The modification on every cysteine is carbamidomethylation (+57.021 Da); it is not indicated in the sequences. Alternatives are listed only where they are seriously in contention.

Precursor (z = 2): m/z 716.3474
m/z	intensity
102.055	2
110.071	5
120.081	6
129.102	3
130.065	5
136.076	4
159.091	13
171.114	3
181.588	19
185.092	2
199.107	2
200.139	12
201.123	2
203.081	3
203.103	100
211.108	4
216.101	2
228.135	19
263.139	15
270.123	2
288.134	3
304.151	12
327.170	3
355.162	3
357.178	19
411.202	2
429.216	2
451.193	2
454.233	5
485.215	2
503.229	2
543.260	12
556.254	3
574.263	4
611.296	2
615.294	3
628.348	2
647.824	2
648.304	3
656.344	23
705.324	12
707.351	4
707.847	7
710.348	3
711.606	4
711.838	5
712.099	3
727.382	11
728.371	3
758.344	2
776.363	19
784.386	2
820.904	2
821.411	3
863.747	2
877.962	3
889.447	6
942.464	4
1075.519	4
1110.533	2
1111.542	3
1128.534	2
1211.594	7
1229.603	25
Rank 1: NLEWIAGGTWTPS [confident]
PTMs: none
Calculated monoisotopic mass: 1430.6830 Da
Cleavages seen: 9 of 12
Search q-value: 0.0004
Protein: Collagen alpha-2(VI) chain (COL6A2, P12110)
Order not shown by the fragments: N1-L2, G8-T9, P12-S13
Identified fragments: immonium E at 102.055; immonium W at 159.091; int. TP-CO at 171.114; y2-H2O at 185.092; int. TP at 199.107; a2 at 200.139; y2 at 203.103; b2-NH3 at 211.108; int. GGT at 216.101; b2 at 228.135; int. TW-H2O at 270.123; int. TW at 288.134; y3 at 304.151; b3 at 357.178; int. LEW-H2O at 411.202; int. LEW at 429.216; b4 at 543.260; a5 at 628.348; y6 at 648.304; b5 at 656.344; y7 at 705.324; parent-H2O++ at 707.351; parent-NH3++ at 707.847; b6-NH3 at 710.348; b6 at 727.382; y8-H2O at 758.344; y8 at 776.363; y9 at 889.447; b9 at 942.464; y10 at 1075.519; b10-H2O at 1110.533; b10-NH3 at 1111.542; b11-H2O at 1211.594; b11 at 1229.603

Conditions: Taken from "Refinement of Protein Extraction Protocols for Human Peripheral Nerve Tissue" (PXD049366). The sample was taken from Homo sapiens. Digested with trypsin. Spectra from Orbitrap Eclipse, fragmentation method HCD.